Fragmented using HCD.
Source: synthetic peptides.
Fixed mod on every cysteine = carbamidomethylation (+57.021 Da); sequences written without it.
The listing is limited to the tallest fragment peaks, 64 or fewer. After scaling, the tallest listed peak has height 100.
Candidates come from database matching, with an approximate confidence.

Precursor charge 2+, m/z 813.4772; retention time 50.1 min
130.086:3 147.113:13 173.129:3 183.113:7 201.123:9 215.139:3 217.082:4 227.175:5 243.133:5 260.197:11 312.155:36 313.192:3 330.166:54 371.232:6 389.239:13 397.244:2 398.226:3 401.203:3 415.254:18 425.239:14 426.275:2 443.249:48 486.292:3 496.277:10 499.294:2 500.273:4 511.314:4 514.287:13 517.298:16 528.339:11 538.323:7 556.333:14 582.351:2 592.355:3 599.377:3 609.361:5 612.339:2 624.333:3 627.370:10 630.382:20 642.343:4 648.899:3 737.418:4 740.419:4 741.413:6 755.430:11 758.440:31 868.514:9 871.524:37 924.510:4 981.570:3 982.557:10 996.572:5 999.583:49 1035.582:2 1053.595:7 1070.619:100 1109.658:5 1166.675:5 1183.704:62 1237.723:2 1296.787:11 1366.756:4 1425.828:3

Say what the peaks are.
130.086 → y1-NH3
147.113 → y1
173.129 → a2
183.113 → b2-H2O
201.123 → b2
215.139 → EI-CO internal
217.082 → SE internal
227.175 → IL internal
243.133 → EI internal
260.197 → y2
312.155 → b3-H2O
330.166 → b3
371.232 → y3-H2O
389.239 → y3
415.254 → a4
425.239 → b4-H2O
443.249 → b4
500.273 → y4-NH3
517.298 → y4
528.339 → a5
538.323 → b5-H2O
556.333 → b5
592.355 → y10^2
599.377 → a6
609.361 → b6-H2O
627.370 → b6
630.382 → y5
648.899 → y11^2
737.418 → b7-H2O
741.413 → y6-NH3
755.430 → b7
758.440 → y6
868.514 → b8
871.524 → y7
981.570 → y8-H2O
982.557 → y8-NH3
996.572 → b9
999.583 → y8
1053.595 → y9-NH3
1070.619 → y9
1109.658 → b10
1166.675 → y10-NH3
1183.704 → y10
1237.723 → b11
1296.787 → y11
1366.756 → b12
1425.828 → y12

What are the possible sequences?
LSEILAQLQLQEIK, probability 99%

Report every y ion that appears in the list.
y1, y2, y3, y4, y5, y6, y7, y8, y9, y10, y11 and y12.

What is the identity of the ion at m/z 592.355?
Ion: y10^2. m/z: 592.355. Corresponds to the last 10 residues (LAQLQLQEIK), charge 2+.